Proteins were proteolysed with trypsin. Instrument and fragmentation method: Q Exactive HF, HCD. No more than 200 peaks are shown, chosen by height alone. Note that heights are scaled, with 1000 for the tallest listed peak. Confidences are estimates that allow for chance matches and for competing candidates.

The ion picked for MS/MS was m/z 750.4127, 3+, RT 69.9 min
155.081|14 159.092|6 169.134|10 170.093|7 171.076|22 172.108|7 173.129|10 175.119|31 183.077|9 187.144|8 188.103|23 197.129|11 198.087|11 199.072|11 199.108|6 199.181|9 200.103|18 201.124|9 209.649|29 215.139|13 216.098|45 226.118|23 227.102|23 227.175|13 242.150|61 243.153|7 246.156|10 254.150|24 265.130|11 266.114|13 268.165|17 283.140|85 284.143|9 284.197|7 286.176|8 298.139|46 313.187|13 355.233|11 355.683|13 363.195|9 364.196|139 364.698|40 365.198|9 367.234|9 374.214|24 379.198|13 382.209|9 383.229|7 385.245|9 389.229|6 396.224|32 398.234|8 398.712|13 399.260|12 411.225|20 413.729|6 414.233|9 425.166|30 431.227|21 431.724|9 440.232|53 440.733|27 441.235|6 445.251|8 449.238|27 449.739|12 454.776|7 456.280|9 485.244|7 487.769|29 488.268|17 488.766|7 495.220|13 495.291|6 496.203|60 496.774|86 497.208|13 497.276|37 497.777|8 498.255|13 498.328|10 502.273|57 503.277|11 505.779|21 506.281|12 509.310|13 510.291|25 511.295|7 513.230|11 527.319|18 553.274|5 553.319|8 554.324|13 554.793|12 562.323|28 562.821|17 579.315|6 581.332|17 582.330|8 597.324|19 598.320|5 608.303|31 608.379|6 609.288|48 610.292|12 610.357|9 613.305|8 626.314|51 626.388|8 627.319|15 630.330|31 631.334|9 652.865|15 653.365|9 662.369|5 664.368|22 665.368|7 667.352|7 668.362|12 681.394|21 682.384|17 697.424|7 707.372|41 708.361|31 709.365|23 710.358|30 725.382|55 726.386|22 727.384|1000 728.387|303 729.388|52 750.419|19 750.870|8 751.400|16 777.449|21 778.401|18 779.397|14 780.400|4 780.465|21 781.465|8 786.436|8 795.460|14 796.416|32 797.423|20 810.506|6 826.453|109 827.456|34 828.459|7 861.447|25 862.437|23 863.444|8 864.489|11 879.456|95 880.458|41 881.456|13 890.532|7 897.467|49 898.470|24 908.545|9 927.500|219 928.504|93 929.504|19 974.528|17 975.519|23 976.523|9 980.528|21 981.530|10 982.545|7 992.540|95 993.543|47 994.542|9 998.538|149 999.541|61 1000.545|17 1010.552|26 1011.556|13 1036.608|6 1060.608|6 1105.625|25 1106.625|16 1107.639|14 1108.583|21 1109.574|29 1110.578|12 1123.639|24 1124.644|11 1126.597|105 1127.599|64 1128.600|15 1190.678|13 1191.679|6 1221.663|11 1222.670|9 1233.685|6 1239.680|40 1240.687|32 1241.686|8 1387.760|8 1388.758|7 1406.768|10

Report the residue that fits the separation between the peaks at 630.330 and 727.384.
A residue mass of 97.053, that of proline (P), matches the observed gap of 97.054.

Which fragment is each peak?
y8 727.384
y8 isotope 728.387
y10 927.500
y11 998.538
y8++ 364.196
y9 826.453
y12 1126.597
b9-H2O 879.456
b10-H2O 992.540
y10 isotope 928.504
internal-PQG 283.140
y12 isotope 1127.599
y11 isotope 999.541
internal-LQ 242.150
b5-NH3 496.203
y6 502.273
b7 725.382
y8 2nd isotope 729.388
b6 626.314
b9 897.467
b6-NH3 609.288
b10-H2O isotope 993.543
internal-PEA 298.139
b2 216.098
b7-H2O 707.372
b9-H2O isotope 880.458
y13 1239.680
y8++ isotope 364.698
y9 isotope 827.456
b8 796.416
y13 isotope 1240.687
b6-H2O 608.303
y7 630.330
b7-NH3 708.361
y1 175.119
y8-NH3 710.358
b4-NH3 425.166
y12-NH3 1109.574
b10 1010.552
b11-H2O 1105.625
internal-PEALV 510.291
b9 isotope 898.470
y4 374.214
b11 1123.639
internal-PE 227.102
internal-PQ 226.118
b7-NH3 isotope 709.365
a2 188.103
b7 isotope 726.386
y11-H2O 980.528
y12-H2O 1108.583
internal-PEAL 411.225
b8 isotope 797.423
y10 2nd isotope 929.504
internal-QA 200.103
internal-ATI-H2O 268.165
y11 2nd isotope 1000.545
internal-PEALVA 581.332
b11-H2O isotope 1106.625
y12 2nd isotope 1128.600
b6 isotope 627.319
b5-NH3 isotope 497.208
y8-NH3++ 355.683
internal-IL 227.175
b9-H2O 2nd isotope 881.456
internal-TI 215.139
b5-H2O 495.220
b10 isotope 1011.556
internal-LQA 313.187
y12-H2O++ 554.793
b6-NH3 isotope 610.292
internal-ATIL 399.260
y12-NH3 isotope 1110.578
b2-NH3 199.072
b5 513.230
internal-ILQ 355.233
b2-H2O 198.087
internal-VP 197.129
y6 isotope 503.277
b11 isotope 1124.644
y13-H2O 1221.663
internal-TV-CO 173.129
y2 246.156
y11-H2O isotope 981.530
internal-VP-CO 169.134
b10-H2O 2nd isotope 994.542
internal-LQAT 414.233
internal-PQG isotope 284.143
internal-VPQG 382.209
internal-LVAT 385.245
internal-TILQ 456.280
y13-H2O isotope 1222.670
y8++ 2nd isotope 365.198
internal-IL-CO 199.181
y7 isotope 631.334
internal-TV 201.124
internal-TI-CO 187.144
y5 445.251
y13 2nd isotope 1241.686
internal-PEALVA isotope 582.330
internal-ATI 286.176
y7-NH3 613.305
y6-NH3 485.244
y9 2nd isotope 828.459
internal-LQ isotope 243.153
internal-QA-CO 172.108
internal-PEALV isotope 511.295
internal-ALV 284.197
b12-H2O 1233.685
internal-PE-CO 199.108
y9++ 413.729
a6 598.320

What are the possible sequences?
QSPEALVATILQATVPQGAGAAR (0.99)